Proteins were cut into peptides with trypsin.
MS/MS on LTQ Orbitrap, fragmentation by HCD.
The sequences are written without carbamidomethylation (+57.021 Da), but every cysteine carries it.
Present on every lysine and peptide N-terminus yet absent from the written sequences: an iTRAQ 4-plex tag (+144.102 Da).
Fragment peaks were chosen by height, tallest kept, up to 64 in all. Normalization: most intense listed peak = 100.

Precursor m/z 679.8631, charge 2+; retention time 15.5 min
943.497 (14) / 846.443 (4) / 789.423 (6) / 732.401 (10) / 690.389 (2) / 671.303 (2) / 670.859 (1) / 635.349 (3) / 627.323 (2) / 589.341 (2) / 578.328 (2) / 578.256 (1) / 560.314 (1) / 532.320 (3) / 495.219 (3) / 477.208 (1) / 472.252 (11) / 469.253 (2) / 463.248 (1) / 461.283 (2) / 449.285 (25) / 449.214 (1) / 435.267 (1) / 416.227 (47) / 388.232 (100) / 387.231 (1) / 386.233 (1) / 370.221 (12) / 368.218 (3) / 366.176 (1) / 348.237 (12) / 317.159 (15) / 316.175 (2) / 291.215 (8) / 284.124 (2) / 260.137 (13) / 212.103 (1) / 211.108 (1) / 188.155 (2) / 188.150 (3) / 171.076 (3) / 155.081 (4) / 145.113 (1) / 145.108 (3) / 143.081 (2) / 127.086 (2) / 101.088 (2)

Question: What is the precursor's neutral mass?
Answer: Taking the proton mass 1.00728 off the m/z and then multiplying by 2 gives 1357.712 Da.

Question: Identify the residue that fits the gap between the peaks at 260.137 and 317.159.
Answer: Measured gap 57.022 versus residue mass 57.021: a match to glycine (G).

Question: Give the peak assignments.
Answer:
291.22  y1 +K
348.24  y2 +G
449.29  y3 +T
578.33  y4 +E
635.35  y5 +G
732.40  y6 +P
789.42  y7 +G
846.44  y8 +G
943.50  y9 +P
472.25  y9^2
260.14  b1 +D
317.16  b2 +G
416.23  b3 +V
627.32  b6 +PGG
560.31  y4-18
463.25  y9-18^2
388.23  a3
670.86  precursor-18^2
127.09  int(PG-28)
155.08  int(PG)
212.10  int(PGG)
284.12  int(PGE)
366.18  int(PGGPG)
495.22  int(PGGPGE)
145.11  cleaved tag

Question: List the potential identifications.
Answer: {"DGVPGGPGETGK": 0.99}

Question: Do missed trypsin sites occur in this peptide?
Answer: There are none.

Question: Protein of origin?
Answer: Collagen alpha-3(VI) chain (COL6A3, P12111), residues 2185 to 2196.